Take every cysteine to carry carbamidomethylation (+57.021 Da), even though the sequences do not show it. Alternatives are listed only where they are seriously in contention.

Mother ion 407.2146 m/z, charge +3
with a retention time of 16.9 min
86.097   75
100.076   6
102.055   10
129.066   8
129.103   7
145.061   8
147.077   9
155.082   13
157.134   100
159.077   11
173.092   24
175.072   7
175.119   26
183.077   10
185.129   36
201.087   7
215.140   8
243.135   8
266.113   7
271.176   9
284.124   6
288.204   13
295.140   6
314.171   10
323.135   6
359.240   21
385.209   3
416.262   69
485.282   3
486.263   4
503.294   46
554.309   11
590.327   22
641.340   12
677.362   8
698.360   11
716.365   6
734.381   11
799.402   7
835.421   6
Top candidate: ALEATGSSSGAIR
ID confidence: 0.99
PTMs: none
Formula: C49H86N16O20
Mass error: +1.3 ppm
Explained intensity: 88%
Backbone bonds with an ion: 11 of 12
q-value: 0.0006
Protein match: Peptidyl-prolyl cis-trans isomerase (SMACR_01404, A0A8S8ZUD7)
Protein positions: 198-210
Taxon: Sordaria macrospora
Neutral mass: 1218.622 Da
Labelled peaks:
86.097 → immonium L/I
102.055 → immonium E
129.066 → int. GA
145.061 → int. GS
147.077 → int. SS-CO
155.082 → int. AT-H2O
157.134 → a2
159.077 → int. TG
173.092 → int. AT
175.072 → int. SS
175.119 → y1
183.077 → int. EA-H2O
185.129 → b2
201.087 → int. EA
215.140 → int. LE-CO
243.135 → int. LE
271.176 → y2-NH3
288.204 → y2
314.171 → b3
359.240 → y3
385.209 → b4
416.262 → y4
485.282 → y5-H2O
503.294 → y5
590.327 → y6
677.362 → y7
716.365 → y8-H2O
734.381 → y8
835.421 → y9

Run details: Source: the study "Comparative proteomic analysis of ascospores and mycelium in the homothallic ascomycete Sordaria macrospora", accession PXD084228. The sample comes from Sordaria macrospora. Digestion: trypsin. How were the spectra acquired? On Q Exactive HF, using HCD.